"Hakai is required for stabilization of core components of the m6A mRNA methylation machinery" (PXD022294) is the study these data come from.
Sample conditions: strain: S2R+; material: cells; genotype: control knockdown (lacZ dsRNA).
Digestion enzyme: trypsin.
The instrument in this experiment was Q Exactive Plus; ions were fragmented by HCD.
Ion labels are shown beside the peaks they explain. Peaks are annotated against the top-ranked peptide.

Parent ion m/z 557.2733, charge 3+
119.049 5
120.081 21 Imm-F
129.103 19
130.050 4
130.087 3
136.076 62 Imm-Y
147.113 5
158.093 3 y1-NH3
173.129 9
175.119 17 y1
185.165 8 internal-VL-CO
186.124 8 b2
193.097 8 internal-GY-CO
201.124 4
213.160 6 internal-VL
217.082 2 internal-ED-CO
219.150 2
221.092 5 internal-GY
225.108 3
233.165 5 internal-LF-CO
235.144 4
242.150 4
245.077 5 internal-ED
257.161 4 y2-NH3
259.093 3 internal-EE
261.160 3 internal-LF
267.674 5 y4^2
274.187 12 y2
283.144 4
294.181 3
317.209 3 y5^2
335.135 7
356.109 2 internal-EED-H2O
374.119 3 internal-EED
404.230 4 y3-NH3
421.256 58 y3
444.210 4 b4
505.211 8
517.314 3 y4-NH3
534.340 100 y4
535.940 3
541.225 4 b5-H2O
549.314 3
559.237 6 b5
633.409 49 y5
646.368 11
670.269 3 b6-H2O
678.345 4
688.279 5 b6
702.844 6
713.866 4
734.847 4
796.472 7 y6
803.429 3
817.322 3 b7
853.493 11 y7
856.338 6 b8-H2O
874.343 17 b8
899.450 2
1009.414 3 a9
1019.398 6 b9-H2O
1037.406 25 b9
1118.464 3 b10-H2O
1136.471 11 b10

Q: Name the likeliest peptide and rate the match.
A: GKEEDEEGYVLFVR
How sure: very strong
Competing matches: none found

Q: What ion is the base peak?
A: The peak at m/z 534.340 is assigned to y4, which represents the last 4 residues (LFVR), charge 1+.

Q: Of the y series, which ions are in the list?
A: y1, y2, y3, y4, y5, y6 and y7.

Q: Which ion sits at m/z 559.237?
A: Ion: b5. m/z: 559.237. Corresponds to the first 5 residues (GKEED), charge 1+.